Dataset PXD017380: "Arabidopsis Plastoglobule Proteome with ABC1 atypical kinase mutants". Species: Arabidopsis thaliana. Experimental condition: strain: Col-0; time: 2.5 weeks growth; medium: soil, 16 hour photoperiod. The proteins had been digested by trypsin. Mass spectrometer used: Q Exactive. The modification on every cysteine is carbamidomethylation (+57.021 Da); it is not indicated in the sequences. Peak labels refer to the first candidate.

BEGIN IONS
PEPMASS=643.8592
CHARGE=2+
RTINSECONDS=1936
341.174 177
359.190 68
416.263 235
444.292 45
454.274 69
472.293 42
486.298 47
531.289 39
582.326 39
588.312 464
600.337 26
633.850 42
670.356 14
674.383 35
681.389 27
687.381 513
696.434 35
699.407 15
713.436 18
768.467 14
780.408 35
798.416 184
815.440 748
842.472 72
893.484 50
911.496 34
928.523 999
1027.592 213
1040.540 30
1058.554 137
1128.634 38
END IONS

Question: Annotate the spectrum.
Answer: y(4) (416.263), y(5) (531.289), y(6) (588.312), y(7) (687.381), y(8) (815.440), y(9) (928.523), y(10) (1027.592), y(11) (1128.634), b(4) (359.190), b(6) (600.337), b(7) (699.407), y(7)-NH3 (670.356), y(8)-NH3 (798.416), y(9)-NH3 (911.496), b(6)-H2O (582.326), b(7)-H2O (681.389)

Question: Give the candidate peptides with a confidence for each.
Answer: TGTVLQVGDGIAR - 99%